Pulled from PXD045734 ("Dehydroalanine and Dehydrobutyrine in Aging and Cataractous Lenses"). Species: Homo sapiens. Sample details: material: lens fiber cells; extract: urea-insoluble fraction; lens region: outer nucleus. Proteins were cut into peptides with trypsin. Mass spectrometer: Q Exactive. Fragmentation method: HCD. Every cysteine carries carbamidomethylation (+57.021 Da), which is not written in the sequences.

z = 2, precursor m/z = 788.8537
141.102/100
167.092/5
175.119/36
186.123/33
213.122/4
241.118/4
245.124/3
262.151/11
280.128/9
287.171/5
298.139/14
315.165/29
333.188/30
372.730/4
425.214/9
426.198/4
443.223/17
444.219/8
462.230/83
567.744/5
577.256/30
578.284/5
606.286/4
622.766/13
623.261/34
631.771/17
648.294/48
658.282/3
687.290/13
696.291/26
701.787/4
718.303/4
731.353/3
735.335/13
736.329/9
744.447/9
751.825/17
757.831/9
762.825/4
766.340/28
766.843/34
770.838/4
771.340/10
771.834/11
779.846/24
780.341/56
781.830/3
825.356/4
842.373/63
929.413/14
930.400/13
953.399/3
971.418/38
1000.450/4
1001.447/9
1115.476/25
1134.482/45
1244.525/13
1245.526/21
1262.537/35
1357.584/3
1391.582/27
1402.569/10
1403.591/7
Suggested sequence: unassigned
Measured neutral mass: 1575.693 Da